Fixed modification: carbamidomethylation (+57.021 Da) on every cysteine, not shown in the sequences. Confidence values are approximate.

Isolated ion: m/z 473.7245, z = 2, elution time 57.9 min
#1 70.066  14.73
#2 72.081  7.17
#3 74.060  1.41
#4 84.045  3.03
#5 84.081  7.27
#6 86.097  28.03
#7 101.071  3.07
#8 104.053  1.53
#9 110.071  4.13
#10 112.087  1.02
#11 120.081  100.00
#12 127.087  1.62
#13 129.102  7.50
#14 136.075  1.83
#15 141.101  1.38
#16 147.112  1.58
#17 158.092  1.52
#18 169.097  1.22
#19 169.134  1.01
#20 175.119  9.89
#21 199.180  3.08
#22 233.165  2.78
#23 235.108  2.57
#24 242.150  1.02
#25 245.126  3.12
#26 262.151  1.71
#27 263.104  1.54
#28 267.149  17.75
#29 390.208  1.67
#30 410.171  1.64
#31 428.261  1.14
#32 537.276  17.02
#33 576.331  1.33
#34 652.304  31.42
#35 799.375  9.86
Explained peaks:
175.12: y1
262.15: y2
390.21: y3
537.28: y4
652.30: y5
799.38: y6
410.17: b3
158.09: y1-NH3
245.13: y2-NH3
267.15: a2
235.11: internal-FD-CO
263.10: internal-FD
84.05: Imm-Q-NH3
101.07: Imm-Q
112.09: Imm-R-NH3
120.08: Imm-F
Matches:
  FFDFQSR | 99%
Modified residues: none
Calculated mass: 945.4345 Da
Bonds covered: 6 of 6
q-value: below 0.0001
Protein match: SH3 and PX domain-containing protein 2A (DPMN_067492, A0A9D3YVC5)
Position in protein: 529-535
Taxon: Dreissena polymorpha

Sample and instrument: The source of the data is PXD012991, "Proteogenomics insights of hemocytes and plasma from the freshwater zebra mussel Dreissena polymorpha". Origin (species): Dreissena polymorpha. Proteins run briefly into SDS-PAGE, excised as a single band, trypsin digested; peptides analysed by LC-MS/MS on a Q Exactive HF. Enzyme used for proteolysis: trypsin.